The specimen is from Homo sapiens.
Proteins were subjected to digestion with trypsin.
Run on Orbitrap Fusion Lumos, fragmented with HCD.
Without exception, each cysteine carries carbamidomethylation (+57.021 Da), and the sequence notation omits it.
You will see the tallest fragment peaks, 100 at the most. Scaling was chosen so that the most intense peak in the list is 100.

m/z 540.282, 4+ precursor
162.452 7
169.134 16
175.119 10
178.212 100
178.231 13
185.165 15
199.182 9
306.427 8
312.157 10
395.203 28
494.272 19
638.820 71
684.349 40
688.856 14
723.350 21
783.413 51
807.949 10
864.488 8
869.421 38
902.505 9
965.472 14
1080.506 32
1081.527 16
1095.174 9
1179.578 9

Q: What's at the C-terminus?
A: Arginine, R.

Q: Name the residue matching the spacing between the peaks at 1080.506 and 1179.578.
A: The distance between the peaks is 99.072, which fits the residue mass of valine (V), 99.068.

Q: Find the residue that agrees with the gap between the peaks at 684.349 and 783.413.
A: The residue matching the gap of 99.064 is valine (V), residue mass 99.068.

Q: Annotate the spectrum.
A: 175.12 = y1 +R, 395.20 = y3 +GY, 494.27 = y4 +V, 723.35 = y6 +ND, 965.47 = y7 +K[GG], 1080.51 = y8 +D, 1179.58 = y9 +V, 638.82 = y10++ +P, 684.35 = b7, 783.41 = b8 +V, 864.49 = b9-H2O, 312.16 = internal-PVD

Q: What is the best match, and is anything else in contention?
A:
  TFHGAGLVVPVDK[GG]NDVGYR (prob. 0.99)

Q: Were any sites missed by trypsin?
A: None present.

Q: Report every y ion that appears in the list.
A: y1, y3, y4, y6, y7, y8, y9 and y10.